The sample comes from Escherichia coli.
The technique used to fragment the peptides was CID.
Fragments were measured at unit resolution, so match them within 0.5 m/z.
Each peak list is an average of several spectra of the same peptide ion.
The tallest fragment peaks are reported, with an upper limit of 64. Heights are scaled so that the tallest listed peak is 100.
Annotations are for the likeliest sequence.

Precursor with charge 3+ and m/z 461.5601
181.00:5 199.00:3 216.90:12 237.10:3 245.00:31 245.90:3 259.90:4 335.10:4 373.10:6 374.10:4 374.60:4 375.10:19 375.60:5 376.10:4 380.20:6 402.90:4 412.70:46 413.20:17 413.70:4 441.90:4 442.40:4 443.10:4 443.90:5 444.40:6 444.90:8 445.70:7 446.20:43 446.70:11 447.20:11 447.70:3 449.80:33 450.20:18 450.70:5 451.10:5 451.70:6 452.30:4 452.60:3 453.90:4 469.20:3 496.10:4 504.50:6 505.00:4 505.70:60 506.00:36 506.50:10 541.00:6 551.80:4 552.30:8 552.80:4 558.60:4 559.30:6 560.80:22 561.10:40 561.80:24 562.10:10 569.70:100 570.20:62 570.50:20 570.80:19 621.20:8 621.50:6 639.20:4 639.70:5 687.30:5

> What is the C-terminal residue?
Arginine, R.

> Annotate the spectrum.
{"375.10": "y3", "446.20": "y4", "687.30": "y6", "505.70": "y9²⁺", "569.70": "y10²⁺", "245.00": "b2", "373.10": "b3", "560.80": "y10-H2O²⁺", "216.90": "a2", "412.70": "y7²⁺ or b7²⁺"}

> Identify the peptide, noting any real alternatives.
DEQSVHQIAAER (almost certain)

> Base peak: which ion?
mz=569.70; ion=y10²⁺; description=the last 10 residues (QSVHQIAAER), charge 2+

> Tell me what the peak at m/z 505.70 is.
m/z 505.70 = y9²⁺; the last 9 residues (SVHQIAAER), charge 2+.